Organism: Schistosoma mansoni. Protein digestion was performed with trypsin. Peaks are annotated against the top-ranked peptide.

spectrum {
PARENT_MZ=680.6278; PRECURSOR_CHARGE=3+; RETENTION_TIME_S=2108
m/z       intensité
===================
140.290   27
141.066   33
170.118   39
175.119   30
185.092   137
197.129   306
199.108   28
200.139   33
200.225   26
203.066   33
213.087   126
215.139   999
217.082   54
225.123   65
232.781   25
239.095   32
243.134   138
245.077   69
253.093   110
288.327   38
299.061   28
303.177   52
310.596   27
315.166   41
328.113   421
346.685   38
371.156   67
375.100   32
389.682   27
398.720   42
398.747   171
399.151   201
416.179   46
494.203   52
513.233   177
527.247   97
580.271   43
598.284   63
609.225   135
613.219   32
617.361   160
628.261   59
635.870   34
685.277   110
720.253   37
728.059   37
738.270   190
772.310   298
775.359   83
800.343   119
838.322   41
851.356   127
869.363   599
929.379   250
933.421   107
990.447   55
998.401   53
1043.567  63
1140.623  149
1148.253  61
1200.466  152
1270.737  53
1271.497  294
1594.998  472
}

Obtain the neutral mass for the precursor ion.
2038.862 Da; that is (m/z − 1.00728) times 3.

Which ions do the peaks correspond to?
y_4 513.23, y_5 628.26, y_6 685.28, y_7 772.31, y_8 869.36, y_9 998.40, y_11 1200.47, y_12 1271.50, b_2 243.13, y_8-H2O 851.36, b_2-H2O 225.12, a_2 215.14, internal DAK 315.17, internal PDD 328.11, internal EPSG 371.16, internal PDDA 399.15, internal PDDAK 527.25, internal PDDAKA 598.28, internal PSGDHD 609.23

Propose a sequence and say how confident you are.
ELPDDAKASDEPSGDHDEL [99%]

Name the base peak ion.
The ion at m/z 215.139 is a_2, corresponding to the first 2 residues (EL), charge 1+, minus CO.

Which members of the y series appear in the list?
y4, y5, y6, y7, y8, y9, y11 and y12.

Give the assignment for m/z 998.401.
m/z 998.401 is identified as y_9, representing the last 9 residues (EPSGDHDEL), charge 1+.